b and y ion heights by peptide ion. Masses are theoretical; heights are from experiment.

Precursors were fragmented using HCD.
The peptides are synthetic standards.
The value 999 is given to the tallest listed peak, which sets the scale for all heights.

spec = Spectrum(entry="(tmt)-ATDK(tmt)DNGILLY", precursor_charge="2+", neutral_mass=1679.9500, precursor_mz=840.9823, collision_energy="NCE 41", ions=[(182.08, 30, "y1"), (295.17, 30, "y2"), (301.21, 100, "b1"), (402.26, 50, "b2"), (495.29, 410, "b5++"), (517.28, 290, "b3"), (552.31, 310, "b6++"), (580.82, 999, "b7++"), (637.36, 390, "b8++"), (693.90, 130, "b9++"), (750.45, 20, "b10++"), (989.57, 30, "b5"), (1103.61, 30, "b6"), (1160.63, 50, "b7"), (1273.72, 20, "b8")])

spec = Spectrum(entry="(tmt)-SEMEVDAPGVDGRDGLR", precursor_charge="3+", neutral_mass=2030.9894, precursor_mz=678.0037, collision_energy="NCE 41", ions=[(175.12, 789, "y1"), (288.20, 40, "y2"), (317.20, 160, "b1"), (337.19, 999, "y6++"), (345.22, 959, "y3"), (394.70, 140, "y7++"), (444.24, 50, "y8++"), (446.24, 569, "b2"), (460.25, 250, "y4"), (521.28, 260, "y10++"), (556.79, 789, "y11++"), (577.29, 500, "b3"), (673.37, 150, "y6"), (706.33, 959, "b4"), (728.36, 60, "y14++"), (788.40, 60, "y7"), (805.40, 120, "b5"), (844.39, 80, "b14++"), (920.42, 899, "b6"), (991.46, 150, "b7"), (1145.53, 40, "b9")])

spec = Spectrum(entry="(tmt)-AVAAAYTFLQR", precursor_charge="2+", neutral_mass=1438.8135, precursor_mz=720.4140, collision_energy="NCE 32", ions=[(175.12, 729, "y1"), (301.21, 999, "b1"), (303.18, 70, "y2"), (400.28, 789, "b2"), (416.26, 70, "y3"), (471.31, 539, "b3"), (542.35, 450, "b4"), (563.33, 90, "y4"), (613.39, 599, "b5"), (664.38, 120, "y5"), (776.45, 400, "b6"), (827.44, 230, "y6"), (877.50, 480, "b7"), (898.48, 320, "y7"), (969.52, 440, "y8"), (1024.57, 240, "b8"), (1040.55, 849, "y9"), (1137.65, 220, "b9"), (1139.62, 669, "y10"), (1265.71, 160, "b10")])

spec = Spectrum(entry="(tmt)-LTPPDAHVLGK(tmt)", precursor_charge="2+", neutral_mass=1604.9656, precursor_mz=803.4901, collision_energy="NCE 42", ions=[(343.25, 999, "b1"), (376.28, 310, "y1"), (391.76, 30, "y5++"), (433.30, 529, "y2"), (444.30, 589, "b2"), (481.27, 10, "b7++"), (533.32, 40, "y8++"), (546.38, 669, "y3"), (581.84, 80, "y9++"), (645.45, 290, "y4"), (753.43, 220, "b5"), (782.51, 110, "y5"), (824.47, 110, "b6"), (853.55, 130, "y6"), (961.53, 90, "b7"), (968.57, 40, "y7"), (1060.60, 10, "b8"), (1065.63, 70, "y8"), (1162.68, 80, "y9")])

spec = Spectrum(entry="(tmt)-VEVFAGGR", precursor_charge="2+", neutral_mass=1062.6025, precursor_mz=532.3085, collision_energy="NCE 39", ions=[(175.12, 939, "y1"), (232.14, 100, "y2"), (289.16, 180, "y3"), (329.24, 679, "b1"), (360.20, 230, "y4"), (458.28, 949, "b2"), (507.27, 250, "y5"), (557.35, 999, "b3"), (606.34, 509, "y6"), (704.42, 619, "b4"), (735.38, 509, "y7"), (775.46, 280, "b5"), (832.48, 170, "b6"), (889.50, 220, "b7")])

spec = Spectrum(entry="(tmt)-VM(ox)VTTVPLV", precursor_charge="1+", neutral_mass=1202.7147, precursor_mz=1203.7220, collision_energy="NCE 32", ions=[(231.17, 10, "y2"), (328.22, 100, "y3"), (329.24, 280, "b1"), (427.29, 20, "y4"), (476.27, 230, "b2"), (575.34, 200, "b3"), (676.39, 310, "b4"), (777.44, 999, "b5"), (876.51, 879, "b6"), (973.56, 10, "b7"), (1086.64, 60, "b8")])